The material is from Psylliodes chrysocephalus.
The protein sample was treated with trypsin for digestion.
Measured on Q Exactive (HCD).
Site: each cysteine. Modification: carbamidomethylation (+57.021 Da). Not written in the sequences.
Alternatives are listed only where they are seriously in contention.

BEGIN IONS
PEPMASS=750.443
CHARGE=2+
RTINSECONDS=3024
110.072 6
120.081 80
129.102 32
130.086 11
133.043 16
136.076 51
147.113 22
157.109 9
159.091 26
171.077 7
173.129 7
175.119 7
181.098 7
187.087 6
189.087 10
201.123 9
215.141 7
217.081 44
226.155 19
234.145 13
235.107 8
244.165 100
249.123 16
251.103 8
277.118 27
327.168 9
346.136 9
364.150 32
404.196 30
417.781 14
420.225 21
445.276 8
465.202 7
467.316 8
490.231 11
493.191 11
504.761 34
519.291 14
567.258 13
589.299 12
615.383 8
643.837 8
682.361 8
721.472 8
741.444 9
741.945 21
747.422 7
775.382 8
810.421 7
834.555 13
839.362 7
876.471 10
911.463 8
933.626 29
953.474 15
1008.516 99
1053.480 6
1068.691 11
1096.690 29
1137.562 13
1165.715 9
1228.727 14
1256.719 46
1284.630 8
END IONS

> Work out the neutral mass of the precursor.
Computed: 1498.871 Da. Method: (m/z − 1.00728) × 2.

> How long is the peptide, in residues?
12 amino acid residues.

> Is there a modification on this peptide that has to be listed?
Modifications to report: none.

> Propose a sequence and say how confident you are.
RPLILQLVYCPK 99%

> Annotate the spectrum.
129.102 is y1-H2O | 130.086 is y1-NH3 | 133.043 is imm C(cam) | 136.076 is imm Y | 147.113 is y1 | 226.155 is y2-H2O | 244.165 is y2 | 404.196 is y3 | 417.781 is b7++ | 467.316 is b8++ | 567.258 is y4 | 721.472 is b6 | 834.555 is b7 | 933.626 is b8 | 1068.691 is a9 | 1096.690 is b9 | 1228.727 is a10 | 1256.719 is b10
Probably co-isolated: TDFEPTQYVWSK, charge 2, m/z 750.85; its peaks: 217.081 is b2 | 234.145 is y2 | 364.150 is b3 | 420.225 is y3 | 493.191 is b4 | 519.291 is y4 | 682.361 is y5 | 911.463 is y7 | 1008.516 is y8 | 1137.562 is y9 | 1284.630 is y10